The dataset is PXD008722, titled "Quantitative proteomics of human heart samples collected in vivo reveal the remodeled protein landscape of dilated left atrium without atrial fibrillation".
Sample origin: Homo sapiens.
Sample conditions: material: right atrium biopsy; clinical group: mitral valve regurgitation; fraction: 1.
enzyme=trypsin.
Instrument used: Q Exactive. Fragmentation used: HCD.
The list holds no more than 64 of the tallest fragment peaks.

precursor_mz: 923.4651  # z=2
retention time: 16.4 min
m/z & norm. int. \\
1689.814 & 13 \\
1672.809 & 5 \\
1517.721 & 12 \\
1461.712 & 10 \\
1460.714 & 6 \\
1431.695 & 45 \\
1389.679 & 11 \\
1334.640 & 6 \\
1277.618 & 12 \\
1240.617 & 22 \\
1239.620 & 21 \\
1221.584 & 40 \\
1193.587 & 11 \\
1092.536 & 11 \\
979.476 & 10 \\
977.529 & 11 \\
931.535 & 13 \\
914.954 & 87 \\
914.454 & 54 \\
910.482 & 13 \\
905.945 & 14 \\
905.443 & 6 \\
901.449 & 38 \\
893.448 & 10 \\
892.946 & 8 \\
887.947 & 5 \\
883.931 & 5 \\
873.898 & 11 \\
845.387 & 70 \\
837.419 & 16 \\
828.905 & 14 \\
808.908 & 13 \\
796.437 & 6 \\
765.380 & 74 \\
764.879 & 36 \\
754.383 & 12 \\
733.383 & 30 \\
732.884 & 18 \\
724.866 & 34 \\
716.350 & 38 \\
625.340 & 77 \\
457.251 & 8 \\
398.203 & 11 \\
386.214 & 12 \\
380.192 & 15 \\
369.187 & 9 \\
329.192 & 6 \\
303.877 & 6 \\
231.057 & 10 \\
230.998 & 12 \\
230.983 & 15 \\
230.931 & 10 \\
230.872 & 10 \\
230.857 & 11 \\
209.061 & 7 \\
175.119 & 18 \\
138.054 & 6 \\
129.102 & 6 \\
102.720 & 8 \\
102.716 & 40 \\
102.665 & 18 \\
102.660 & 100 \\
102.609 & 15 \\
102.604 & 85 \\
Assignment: ATGPAPGPTGEREPAAGPGR
Match probability: 99%
Calculated mass: 1844.9129 Da; Precursor error: +1.5 ppm; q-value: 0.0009; Observed mass: 1844.916 Da
Peak labels:
mz,ion
175.119,y1
329.192,y3
369.187,y4-NH3
380.192,b5-H2O
386.214,y4
398.203,b5
457.251,y5
625.340,y7
716.350,y15-NH3^2+
724.866,y15^2+
754.383,y8
808.908,y17^2+
828.905,y18-NH3^2+
837.419,y18^2+
887.947,y19^2+
910.482,y9
914.454,parent-H2O^2+
914.954,parent-NH3^2+
1092.536,b12
1193.587,a13
1221.584,b13
1277.618,y13-NH3
1334.640,y14-NH3
1389.679,b15
1431.695,y15-NH3
1460.714,b16
1461.712,b16 isotope
1517.721,b17